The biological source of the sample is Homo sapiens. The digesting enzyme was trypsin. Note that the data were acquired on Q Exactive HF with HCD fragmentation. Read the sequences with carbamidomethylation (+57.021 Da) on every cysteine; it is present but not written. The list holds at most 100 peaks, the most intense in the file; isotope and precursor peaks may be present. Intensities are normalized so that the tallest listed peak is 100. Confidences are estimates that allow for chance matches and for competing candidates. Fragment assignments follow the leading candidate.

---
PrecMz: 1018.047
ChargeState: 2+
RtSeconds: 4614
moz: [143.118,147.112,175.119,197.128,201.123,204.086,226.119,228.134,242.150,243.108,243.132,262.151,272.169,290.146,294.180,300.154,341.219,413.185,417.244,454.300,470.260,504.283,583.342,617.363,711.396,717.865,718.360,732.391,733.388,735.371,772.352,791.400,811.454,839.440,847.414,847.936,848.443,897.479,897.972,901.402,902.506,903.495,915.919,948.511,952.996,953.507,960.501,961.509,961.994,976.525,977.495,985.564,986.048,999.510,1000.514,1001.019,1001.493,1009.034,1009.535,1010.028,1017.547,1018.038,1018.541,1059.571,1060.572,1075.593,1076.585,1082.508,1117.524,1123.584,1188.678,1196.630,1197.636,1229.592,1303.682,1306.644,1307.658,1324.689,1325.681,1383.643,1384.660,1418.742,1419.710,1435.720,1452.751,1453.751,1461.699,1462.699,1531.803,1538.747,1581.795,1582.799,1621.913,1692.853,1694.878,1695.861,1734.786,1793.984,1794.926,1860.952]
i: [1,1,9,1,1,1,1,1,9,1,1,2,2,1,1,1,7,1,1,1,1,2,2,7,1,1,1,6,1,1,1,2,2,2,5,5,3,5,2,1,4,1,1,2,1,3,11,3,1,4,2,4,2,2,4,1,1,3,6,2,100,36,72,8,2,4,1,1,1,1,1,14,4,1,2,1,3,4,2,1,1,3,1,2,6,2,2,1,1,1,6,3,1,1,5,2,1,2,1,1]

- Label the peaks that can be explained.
  175.119,y(1) +R
417.244,y(3) +LE
504.283,y(4) +S
617.363,y(5) +L
732.391,y(6) +D
847.414,y(7) +D
960.501,y(8) +I
1059.571,y(9) +V
1196.630,y(10) +H
1324.689,y(11) +Q
1452.751,y(12) +Q
1581.795,y(13) +E
791.400,y(13)²⁺
1694.878,y(14) +L
847.936,y(14)²⁺
897.479,y(15)²⁺ +V
242.150,b(2) +LQ
341.219,b(3) +V
454.300,b(4) +L
583.342,b(5) +E
711.396,b(6) +Q
976.525,b(8) +QH
1075.593,b(9) +V
1188.678,b(10) +I
1418.742,b(12) +DD
1531.803,b(13) +L
1860.952,b(16) +SLE
1307.658,y(11)-NH3
1435.720,y(12)-NH3
717.865,y(12)-H2O²⁺
718.360,y(12)-NH3²⁺
952.996,y(16)-NH3²⁺
1009.034,precursor-H2O²⁺
1009.535,precursor-NH3²⁺
201.123,internal LS
228.134,internal QV
243.132,internal LE
470.260,internal QVLE
733.388,y(6) M+1
848.443,y(14)²⁺ M+1
961.509,y(8) M+1
1010.028,precursor-NH3²⁺ M+1
1060.572,y(9) M+1
1197.636,y(10) M+1
1325.681,y(11) M+1
1453.751,y(12) M+1
1582.799,y(13) M+1

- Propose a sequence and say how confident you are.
  LQVLEQQHVIDDLSLER
Confidence in the match: 99%

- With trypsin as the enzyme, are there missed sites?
  No, none.